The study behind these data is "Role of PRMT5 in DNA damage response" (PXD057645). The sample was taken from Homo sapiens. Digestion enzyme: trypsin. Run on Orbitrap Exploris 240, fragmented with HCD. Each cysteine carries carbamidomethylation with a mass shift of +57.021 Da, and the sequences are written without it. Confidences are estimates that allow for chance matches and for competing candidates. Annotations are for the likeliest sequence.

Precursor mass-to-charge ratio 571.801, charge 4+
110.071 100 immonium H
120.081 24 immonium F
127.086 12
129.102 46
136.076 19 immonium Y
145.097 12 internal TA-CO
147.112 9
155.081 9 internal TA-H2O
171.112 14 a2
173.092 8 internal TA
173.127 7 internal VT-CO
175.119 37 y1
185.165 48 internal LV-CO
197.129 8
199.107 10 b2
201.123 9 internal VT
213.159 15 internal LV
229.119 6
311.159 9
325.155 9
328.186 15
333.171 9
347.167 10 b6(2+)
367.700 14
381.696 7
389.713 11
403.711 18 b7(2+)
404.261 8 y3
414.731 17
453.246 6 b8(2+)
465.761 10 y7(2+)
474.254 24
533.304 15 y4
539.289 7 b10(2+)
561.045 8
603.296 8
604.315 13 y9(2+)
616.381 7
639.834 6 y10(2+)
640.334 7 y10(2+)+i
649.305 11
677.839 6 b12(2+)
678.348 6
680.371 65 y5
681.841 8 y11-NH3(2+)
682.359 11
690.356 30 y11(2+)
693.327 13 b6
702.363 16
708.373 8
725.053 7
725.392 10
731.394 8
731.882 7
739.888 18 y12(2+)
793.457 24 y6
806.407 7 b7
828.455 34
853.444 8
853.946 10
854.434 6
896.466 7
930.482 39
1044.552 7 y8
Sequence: (+26)-TANKDHLVTAYNHLFETKR 40%